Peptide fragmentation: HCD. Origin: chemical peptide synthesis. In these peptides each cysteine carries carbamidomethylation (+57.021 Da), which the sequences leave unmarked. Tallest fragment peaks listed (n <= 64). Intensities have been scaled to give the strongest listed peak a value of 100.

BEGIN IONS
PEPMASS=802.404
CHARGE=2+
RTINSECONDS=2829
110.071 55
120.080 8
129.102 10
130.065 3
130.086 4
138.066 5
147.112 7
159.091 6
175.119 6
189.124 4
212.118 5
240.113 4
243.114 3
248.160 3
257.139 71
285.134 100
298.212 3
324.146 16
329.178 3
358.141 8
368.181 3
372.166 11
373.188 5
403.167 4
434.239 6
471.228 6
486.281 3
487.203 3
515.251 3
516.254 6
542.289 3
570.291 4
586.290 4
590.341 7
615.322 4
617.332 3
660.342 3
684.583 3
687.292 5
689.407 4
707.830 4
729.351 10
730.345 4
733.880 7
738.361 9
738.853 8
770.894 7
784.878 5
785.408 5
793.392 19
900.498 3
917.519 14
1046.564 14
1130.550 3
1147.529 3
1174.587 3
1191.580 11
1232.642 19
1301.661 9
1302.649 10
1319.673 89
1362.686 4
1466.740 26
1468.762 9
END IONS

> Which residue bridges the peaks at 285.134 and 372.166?
For a gap of 87.032, the match is serine (S), with residue mass 87.032.

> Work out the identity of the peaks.
110.071 -> imm. H, 120.080 -> imm. F, 129.102 -> y1-H2O, 130.086 -> y1-NH3, 147.112 -> y1, 159.091 -> imm. W, 248.160 -> y2, 257.139 -> a2, 285.134 -> b2, 372.166 -> b3, 434.239 -> y3, 590.341 -> y4, 660.342 -> y10^2+, 687.292 -> b5, 689.407 -> y5, 729.351 -> b11^2+, 733.880 -> y11^2+, 793.392 -> precursor-H2O^2+, 900.498 -> y7-NH3, 917.519 -> y7, 1046.564 -> y8, 1232.642 -> y9, 1301.661 -> y10-H2O, 1302.649 -> y10-NH3, 1319.673 -> y10, 1466.740 -> y11

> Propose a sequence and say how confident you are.
HFSWEDIVRWTK
Reliability: secure
Other possibilities: none

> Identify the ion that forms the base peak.
mz=285.134; ion=b2; description=the first 2 residues (HF), charge 1+

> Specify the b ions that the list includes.
b2, b3, b5 and b11.